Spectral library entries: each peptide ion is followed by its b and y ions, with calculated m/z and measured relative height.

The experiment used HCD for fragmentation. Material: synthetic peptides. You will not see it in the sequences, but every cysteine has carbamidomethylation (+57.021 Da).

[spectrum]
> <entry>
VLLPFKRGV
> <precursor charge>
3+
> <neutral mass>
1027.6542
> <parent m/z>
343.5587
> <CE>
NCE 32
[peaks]
352.216 (100%) "y6^2+"
703.425 (97%) "y6"
606.372 (73%) "y5"
459.304 (38%) "y4"
213.160 (8%) "b2"
408.758 (7%) "y7^2+"
118.086 (7%) "y1"
331.209 (7%) "y3"
230.156 (6%) "y4^2+"
303.690 (4%) "y5^2+"
326.244 (2%) "b3"

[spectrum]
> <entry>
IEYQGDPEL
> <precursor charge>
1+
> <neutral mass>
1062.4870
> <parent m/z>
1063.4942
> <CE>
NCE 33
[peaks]
358.197 (100%) "y3"
243.134 (96%) "b2"
406.197 (20%) "b3"
473.224 (10%) "y4"
261.145 (9%) "y2"
706.304 (6%) "b6"
591.277 (6%) "b5"
534.256 (4%) "b4"

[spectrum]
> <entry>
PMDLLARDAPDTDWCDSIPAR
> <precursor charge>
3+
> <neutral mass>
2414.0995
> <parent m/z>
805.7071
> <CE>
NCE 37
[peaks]
543.325 (100%) "y5"
343.209 (75%) "y3"
344.127 (62%) "b3"
818.383 (56%) "y7"
175.119 (51%) "y1"
1004.462 (45%) "y8"
658.352 (44%) "y6"
272.166 (40%) "y5^2+"
1411.652 (25%) "b13"
1094.010 (18%) "y19^2+"
983.498 (17%) "b9"
912.461 (16%) "b8"
1220.536 (16%) "y10"
1195.578 (14%) "b11"
456.293 (14%) "y4"
229.101 (13%) "b2"
1036.497 (12%) "y18^2+"
1432.616 (12%) "y12"
1159.531 (11%) "y20^2+"
457.212 (11%) "b4"
1119.489 (11%) "y9"
923.413 (9%) "y16^2+"
1085.483 (6%) "b19^2+"
1503.653 (5%) "y13"
246.156 (5%) "y2"
979.955 (5%) "y17^2+"
456.734 (4%) "b8^2+"

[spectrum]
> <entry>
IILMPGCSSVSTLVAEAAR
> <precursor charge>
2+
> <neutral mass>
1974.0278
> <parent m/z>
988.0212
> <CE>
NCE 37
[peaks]
227.175 (100%) "b2"
1504.742 (85%) "y15"
340.259 (31%) "b3"
917.505 (30%) "y9"
1190.638 (16%) "y12"
1407.690 (15%) "y14"
175.119 (15%) "y1"
1016.573 (11%) "y10"
1103.605 (11%) "y11"
317.193 (10%) "y3"
517.273 (10%) "y5"
616.341 (9%) "y6"
830.473 (9%) "y8"
752.875 (8%) "y15^2+"
1635.783 (7%) "y16"
1350.668 (6%) "y13"
729.425 (6%) "y7"
446.236 (4%) "y4"
1748.867 (3%) "y17"
246.156 (2%) "y2"

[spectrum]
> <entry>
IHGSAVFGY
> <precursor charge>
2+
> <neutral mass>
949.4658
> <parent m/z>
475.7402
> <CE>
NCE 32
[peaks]
182.081 (100%) "y1"
565.309 (82%) "b6"
239.103 (82%) "y2"
466.241 (39%) "b5"
251.150 (24%) "b2"
712.378 (16%) "b7"
769.399 (14%) "b8"
386.171 (10%) "y3"
395.204 (8%) "b4"
308.172 (7%) "b3"

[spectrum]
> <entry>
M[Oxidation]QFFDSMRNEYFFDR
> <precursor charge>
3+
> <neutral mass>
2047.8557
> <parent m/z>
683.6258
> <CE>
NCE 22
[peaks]
887.388 (100%) "y13^2+"
813.854 (56%) "y12^2+"
276.101 (38%) "b2"
682.806 (26%) "y10^2+"
740.320 (24%) "y11^2+"
423.170 (15%) "b3"
584.283 (10%) "y4"
951.417 (10%) "y14^2+"
747.346 (8%) "y5"
175.119 (7%) "y1"
651.766 (6%) "b10^2+"
639.290 (4%) "y9^2+"
437.214 (3%) "y3"
733.297 (3%) "b11^2+"
573.770 (3%) "y8^2+"
685.265 (3%) "b5"
570.238 (2%) "b4"
530.223 (2%) "b8^2+"
990.432 (1%) "y7"
292.645 (1%) "y4^2+"

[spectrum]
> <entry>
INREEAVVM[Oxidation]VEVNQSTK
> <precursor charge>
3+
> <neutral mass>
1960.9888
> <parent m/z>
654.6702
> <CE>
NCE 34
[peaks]
812.426 (100%) "b7"
713.358 (59%) "b6"
805.405 (52%) "y7"
904.473 (51%) "y8"
911.495 (43%) "b8"
676.362 (41%) "y6"
577.294 (28%) "y5"
147.113 (20%) "y1"
642.321 (20%) "b5"
1058.530 (14%) "b9"
1051.509 (14%) "y9"
335.193 (13%) "y3"
248.160 (8%) "y2"
406.717 (6%) "b7^2+"
463.251 (6%) "y4"
526.258 (6%) "y9^2+"
456.251 (5%) "b8^2+"
357.182 (5%) "b6^2+"
529.769 (4%) "b9^2+"
1150.577 (4%) "y10"
384.235 (4%) "b3"

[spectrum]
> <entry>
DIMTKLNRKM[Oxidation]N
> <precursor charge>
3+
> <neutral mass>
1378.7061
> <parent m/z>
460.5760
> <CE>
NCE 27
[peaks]
576.305 (100%) "y9^2+"
510.785 (22%) "y8^2+"
229.118 (12%) "b2"
460.261 (12%) "y7^2+"
791.419 (3%) "y6"
678.335 (3%) "y5"
133.061 (2%) "y1"
280.096 (1%) "y2"
624.334 (1%) "b10^2+"
396.213 (1%) "y6^2+"
632.847 (1%) "y10^2+"
919.514 (1%) "y7"
564.292 (1%) "y4"
1020.562 (1%) "y8"
550.816 (1%) "b9^2+"